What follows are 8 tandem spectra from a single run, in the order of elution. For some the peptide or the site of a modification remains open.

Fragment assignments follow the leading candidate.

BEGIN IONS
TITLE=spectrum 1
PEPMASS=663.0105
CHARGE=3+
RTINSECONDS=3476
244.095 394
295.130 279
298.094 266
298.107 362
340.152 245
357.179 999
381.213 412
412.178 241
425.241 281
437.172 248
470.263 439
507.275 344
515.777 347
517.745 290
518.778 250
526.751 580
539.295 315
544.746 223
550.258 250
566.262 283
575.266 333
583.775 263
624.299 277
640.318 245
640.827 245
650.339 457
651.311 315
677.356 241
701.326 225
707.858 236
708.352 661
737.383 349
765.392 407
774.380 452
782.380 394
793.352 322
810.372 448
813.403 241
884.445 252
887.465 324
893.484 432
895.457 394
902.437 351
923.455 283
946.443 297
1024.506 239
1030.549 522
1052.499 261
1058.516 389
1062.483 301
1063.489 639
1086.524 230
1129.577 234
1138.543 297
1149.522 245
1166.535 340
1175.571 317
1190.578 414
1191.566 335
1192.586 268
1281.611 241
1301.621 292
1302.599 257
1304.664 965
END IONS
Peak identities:
- 381.213: y3 +YAK
- 624.299: y6 +GGE
- 737.383: y7 +L
- 893.484: y8 +R
- 1030.549: y9 +H
- 515.777: y9^2+
- 1190.578: y10 +C[Carbamidomethyl]
- 550.258: y5-NH3
- 707.858: y12-H2O^2+
Putative IDs:
1. DVIINELC[Carbamidomethyl]HRLGGEYAK 0.90
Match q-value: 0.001; From protein: NAD-dependent protein deacetylase sirtuin-1 (SIRT1, Q96EB6); Location: 483-499; Termini: one end was not made by the enzyme

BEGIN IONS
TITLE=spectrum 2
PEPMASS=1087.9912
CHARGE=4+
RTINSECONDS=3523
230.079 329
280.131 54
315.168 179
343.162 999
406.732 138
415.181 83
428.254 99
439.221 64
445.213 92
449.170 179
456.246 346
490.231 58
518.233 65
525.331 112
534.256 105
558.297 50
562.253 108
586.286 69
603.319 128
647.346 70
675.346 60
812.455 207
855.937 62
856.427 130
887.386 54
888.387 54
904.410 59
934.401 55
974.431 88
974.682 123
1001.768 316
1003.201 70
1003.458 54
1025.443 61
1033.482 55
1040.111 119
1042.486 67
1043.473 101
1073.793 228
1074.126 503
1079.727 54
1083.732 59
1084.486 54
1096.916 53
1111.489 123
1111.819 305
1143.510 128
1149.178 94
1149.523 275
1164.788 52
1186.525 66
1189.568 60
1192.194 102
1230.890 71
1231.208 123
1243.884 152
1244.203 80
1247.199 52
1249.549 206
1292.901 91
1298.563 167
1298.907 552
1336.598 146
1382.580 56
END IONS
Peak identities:
- 525.331: y4
- 812.455: y6 +WT
- 406.732: y6^2+
- 855.937: y15^2+
- 1042.486: y18^2+ +EED
- 1143.510: y20^2+ +SD
- 1001.768: y26^3+
- 1040.111: y27^3+ +N[Deamidated]
- 1073.793: y28^3+ +T
- 1111.489: y29^3+ +I
- 1149.178: y30^3+ +I
- 1192.194: y31^3+ +E
- 1249.549: y33^3+ +GD
- 1298.563: y34^3+ +F
- 230.079: b2 +DN
- 343.162: b3 +L
- 456.246: b4 +L
- 603.319: b5 +F
- 904.410: b8 +GDE
- 1033.482: y18-H2O^2+
- 439.221: b4-NH3
- 586.286: b5-NH3
- 887.386: b8-NH3
- 315.168: a3
- 428.254: a4
- 1083.732: precursor-NH3^4+
- 449.170: FGDE internal
- 888.387: b8-NH3 M+1
- 1074.126: y28^3+ M+1
- 1111.819: y29^3+ M+1
- 1298.907: y34^3+ M+1
Putative IDs:
1. DNLLFGDEIITN[Deamidated]GFHSC[Carbamidomethyl]ESDEEDRASHASSSDWTPRPR 0.65
2. DNLLFGDEIITNGFHSC[Carbamidomethyl]ESDEEDRASHASSSDWTPRPR with an M+1 precursor 0.25
A deamidated peptide is hard to tell from a heavier isotope of the unmodified one.
From protein: NAD-dependent protein deacetylase sirtuin-1 (SIRT1, Q96EB6); Location: 144-181

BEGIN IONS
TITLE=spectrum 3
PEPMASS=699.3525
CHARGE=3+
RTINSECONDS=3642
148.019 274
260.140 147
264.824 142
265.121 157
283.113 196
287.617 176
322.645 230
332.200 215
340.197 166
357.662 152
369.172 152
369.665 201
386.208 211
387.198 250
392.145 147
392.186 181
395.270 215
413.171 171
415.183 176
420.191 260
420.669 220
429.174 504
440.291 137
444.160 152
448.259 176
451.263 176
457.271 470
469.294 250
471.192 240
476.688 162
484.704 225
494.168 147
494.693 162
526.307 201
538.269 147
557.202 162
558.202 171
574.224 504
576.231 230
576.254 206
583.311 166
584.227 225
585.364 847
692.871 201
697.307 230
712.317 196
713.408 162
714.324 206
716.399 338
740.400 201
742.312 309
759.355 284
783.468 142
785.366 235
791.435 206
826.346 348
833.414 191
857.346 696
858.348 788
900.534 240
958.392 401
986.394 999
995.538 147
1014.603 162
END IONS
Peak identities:
- 457.271: y4
- 585.364: y5 +K
- 716.399: y6 +M
- 900.534: y8 +AI
- 574.224: b4
- 287.617: b4^2+
- 742.312: b6 +PA
- 857.346: b7 +D
- 429.174: b7^2+
- 986.394: b8 +E
- 833.414: y15-NH3^2+
- 557.202: b4-NH3
- 420.669: b7-NH3^2+
- 714.324: a6
- 958.392: a8
- 395.270: PLAI internal
- 413.171: PADE internal
- 444.160: C[Carbamidomethyl]PAD internal
- 526.307: PLAIM internal
Putative IDs:
1. C[Carbamidomethyl]PRC[Carbamidomethyl]PADEPLAIMKPEIV 0.90
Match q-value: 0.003; From protein: NAD-dependent protein deacetylase sirtuin-1 (SIRT1, Q96EB6); Location: 395-412; Termini: one end was not made by the enzyme

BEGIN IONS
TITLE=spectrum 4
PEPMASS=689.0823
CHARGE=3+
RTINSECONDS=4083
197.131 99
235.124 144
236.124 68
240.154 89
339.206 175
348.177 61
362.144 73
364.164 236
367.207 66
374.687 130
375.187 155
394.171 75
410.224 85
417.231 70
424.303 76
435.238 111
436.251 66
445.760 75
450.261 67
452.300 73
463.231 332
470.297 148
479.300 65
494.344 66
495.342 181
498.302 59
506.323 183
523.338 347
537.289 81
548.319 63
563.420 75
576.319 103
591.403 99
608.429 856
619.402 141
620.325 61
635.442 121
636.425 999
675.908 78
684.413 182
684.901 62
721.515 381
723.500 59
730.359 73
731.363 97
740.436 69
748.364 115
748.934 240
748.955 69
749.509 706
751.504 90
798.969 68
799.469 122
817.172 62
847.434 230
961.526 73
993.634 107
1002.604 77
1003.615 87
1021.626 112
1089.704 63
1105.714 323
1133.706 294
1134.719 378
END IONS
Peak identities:
- 470.297: y4
- 452.300: b4
- 523.338: b5 +A
- 636.425: b6 +L
- 749.509: b7 +I
- 1133.706: b11
- 684.413: b13^2+ +PH
- 748.934: b14^2+ +E
- 619.402: b6-NH3
- 1002.604: b10-H2O
- 675.908: b13-NH3^2+
- 424.303: a4
- 495.342: a5
- 608.429: a6
- 721.515: a7
- 1105.714: a11
- 339.206: PQI internal
- 364.164: PHE internal
- 435.238: SIPH internal
- 463.231: PHEV internal
- 1003.615: b10-H2O M+1
- 1134.719: b11 M+1
Putative IDs:
1. VRPVALIPSSIPHEVPQIL 0.90
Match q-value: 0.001; From protein: NAD-dependent protein deacetylase sirtuin-1 (SIRT1, Q96EB6); Location: 445-463; Termini: one end was not made by the enzyme

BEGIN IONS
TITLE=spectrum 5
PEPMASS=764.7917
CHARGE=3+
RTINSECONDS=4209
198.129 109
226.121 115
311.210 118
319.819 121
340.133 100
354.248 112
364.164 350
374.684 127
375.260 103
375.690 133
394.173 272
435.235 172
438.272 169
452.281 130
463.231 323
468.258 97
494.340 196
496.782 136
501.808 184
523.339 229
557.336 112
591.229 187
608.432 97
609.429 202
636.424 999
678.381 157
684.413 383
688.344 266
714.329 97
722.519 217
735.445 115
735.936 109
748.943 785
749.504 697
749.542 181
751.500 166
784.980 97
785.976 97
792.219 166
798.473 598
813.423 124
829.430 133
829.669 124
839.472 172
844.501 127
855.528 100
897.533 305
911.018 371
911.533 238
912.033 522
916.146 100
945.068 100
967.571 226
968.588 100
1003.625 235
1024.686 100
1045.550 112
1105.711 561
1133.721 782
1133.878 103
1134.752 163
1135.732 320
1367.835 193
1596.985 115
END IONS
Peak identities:
- 523.339: b5
- 636.424: b6 +L
- 749.504: b7 +I
- 375.260: b7^2+
- 1133.721: b11
- 1367.835: b13 +PH
- 684.413: b13^2+
- 748.943: b14^2+ +E
- 798.473: b15^2+ +V
- 911.018: b17^2+ +PQ
- 967.571: b18^2+ +I
- 1045.550: y9-NH3
- 912.033: y17-H2O^2+
- 501.808: b10-H2O^2+
- 608.432: a6
- 1105.711: a11
- 226.121: PQ internal
- 364.164: PHE internal
- 438.272: VPQI internal
- 463.231: PHEV internal
- 494.340: PVALI internal
- 688.344: PHEVPQ internal
Putative IDs:
1. VRPVALIPSSIPHEVPQILIN 0.90
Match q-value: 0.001; From protein: NAD-dependent protein deacetylase sirtuin-1 (SIRT1, Q96EB6); Location: 445-465; Termini: one end was not made by the enzyme

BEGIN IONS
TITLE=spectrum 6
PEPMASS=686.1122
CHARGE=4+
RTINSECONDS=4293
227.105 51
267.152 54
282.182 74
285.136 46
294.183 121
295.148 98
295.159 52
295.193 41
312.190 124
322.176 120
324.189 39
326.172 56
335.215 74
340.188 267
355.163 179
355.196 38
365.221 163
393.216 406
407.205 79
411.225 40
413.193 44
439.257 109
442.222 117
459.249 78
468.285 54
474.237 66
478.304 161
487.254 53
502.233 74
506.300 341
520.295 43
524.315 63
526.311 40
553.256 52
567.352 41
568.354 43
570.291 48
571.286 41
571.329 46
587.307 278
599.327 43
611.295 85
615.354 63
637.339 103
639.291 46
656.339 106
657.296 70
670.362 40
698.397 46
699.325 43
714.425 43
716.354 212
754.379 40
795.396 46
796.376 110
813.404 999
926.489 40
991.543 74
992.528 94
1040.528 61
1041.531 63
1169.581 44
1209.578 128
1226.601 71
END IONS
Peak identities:
- 459.249: y3 +FHR
- 587.307: y4 +Q
- 716.354: y5 +E
- 813.404: y6 +P
- 407.205: y6^2+
- 926.489: y7 +L
- 1040.528: y8 +N
- 1169.581: y9 +E
- 1226.601: y10 +G
- 227.105: b2 +EP
- 340.188: b3 +L
- 411.225: b4 +A
- 524.315: b5 +I
- 295.148: y2-NH3
- 442.222: y3-NH3
- 699.325: y5-NH3
- 795.396: y6-H2O
- 796.376: y6-NH3
- 1209.578: y10-NH3
- 322.176: b3-H2O
- 393.216: b4-H2O
- 506.300: b5-H2O
- 637.339: b6-H2O
- 991.543: b9-H2O
- 992.528: b9-NH3
- 312.190: a3
- 282.182: PLA internal
- 285.136: FH internal
- 355.163: PEQ internal
- 413.193: QFH internal
- 439.257: PEIV internal
- 468.285: KPEI internal
- 502.233: PEQF internal
- 526.311: PLAIM internal
- 639.291: PEQFH internal
- 1041.531: y8 M+1
Putative IDs:
1. EPLAIMKPEIVFFGENLPEQFHR 0.99
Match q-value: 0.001; From protein: NAD-dependent protein deacetylase sirtuin-1 (SIRT1, Q96EB6); Location: 402-424; Termini: one end was not made by the enzyme

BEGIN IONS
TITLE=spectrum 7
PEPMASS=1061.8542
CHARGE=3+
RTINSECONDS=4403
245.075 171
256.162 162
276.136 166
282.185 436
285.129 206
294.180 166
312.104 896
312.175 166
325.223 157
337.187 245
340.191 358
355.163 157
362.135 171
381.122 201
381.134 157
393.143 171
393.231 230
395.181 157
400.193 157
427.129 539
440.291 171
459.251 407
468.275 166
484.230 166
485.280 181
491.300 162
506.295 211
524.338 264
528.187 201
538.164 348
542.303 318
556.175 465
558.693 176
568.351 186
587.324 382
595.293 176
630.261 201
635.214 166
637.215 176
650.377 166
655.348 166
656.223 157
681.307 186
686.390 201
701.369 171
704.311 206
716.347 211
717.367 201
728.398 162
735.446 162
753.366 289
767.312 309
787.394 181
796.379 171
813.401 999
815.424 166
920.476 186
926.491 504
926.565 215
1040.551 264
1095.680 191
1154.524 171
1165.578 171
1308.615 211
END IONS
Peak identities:
- 312.175: y2 +HR
- 459.251: y3 +F
- 716.347: y5 +EQ
- 813.401: y6 +P
- 926.491: y7 +L
- 312.104: b3 +C[Pyro-carbamidomethyl]PA
- 427.129: b4 +D
- 556.175: b5 +E
- 796.379: y6-NH3
- 1165.578: y19-NH3^2+
- 538.164: b5-H2O
- 635.214: b6-H2O
- 282.185: PLA internal
- 340.191: EPL internal
- 355.163: PEQ internal
- 542.303: PLAIM[Oxidation] internal
Putative IDs:
1. C[Pyro-carbamidomethyl]PADEPLAIM[Oxidation]KPEIVFFGENLPEQFHR 0.35
2. none of these 0.65

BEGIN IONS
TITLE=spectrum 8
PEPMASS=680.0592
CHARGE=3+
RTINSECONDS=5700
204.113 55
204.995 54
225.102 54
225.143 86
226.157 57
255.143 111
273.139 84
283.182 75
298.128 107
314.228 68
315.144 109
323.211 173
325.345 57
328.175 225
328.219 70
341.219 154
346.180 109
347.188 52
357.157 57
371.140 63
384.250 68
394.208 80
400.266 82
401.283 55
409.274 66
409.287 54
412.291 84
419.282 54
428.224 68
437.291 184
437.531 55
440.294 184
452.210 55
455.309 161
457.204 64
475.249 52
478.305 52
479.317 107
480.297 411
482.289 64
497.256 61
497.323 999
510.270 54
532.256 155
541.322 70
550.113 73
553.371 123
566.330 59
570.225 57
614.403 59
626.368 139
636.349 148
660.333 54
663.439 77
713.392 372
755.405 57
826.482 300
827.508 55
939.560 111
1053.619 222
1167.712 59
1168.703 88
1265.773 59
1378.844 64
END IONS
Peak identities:
- 400.266: y3 +PKR
- 497.323: y4 +P
- 626.368: y5 +E
- 713.392: y6 +S
- 826.482: y7 +L
- 939.560: y8 +I
- 1053.619: y9 +N
- 1265.773: y11 +VI
- 1378.844: y12 +I
- 346.180: b3 +MTL
- 532.256: b4 +W
- 480.297: y4-NH3
- 328.175: b3-H2O
- 755.405: b6-H2O
- 226.157: PK internal
- 315.144: WQ internal
- 323.211: PPK internal
- 341.219: QIV internal
Putative IDs:
1. MTLWQIVINILSEPPKR 0.99
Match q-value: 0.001; From protein: NAD-dependent protein deacetylase sirtuin-1 (SIRT1, Q96EB6); Location: 218-234; Termini: one end was not made by the enzyme

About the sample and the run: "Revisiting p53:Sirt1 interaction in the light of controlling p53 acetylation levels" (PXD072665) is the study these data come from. The sample is from Homo sapiens. The study examines how the deacetylase Sirt1 binds and deacetylates the tumor suppressor p53, using recombinant proteins expressed in E. coli. Acetylated and non-acetylated p53 variants (monomeric, dimeric, tetrameric) were incubated with Sirt1 and analysed by native MS, time-resolved deacetylation LC-MS and DSBU cross-linking MS. Sample conditions: material: recombinant Sirt1; treatment: DSBU cross-linking; extract: AspN and trypsin digest. Peptides were produced with trypsin as the protease.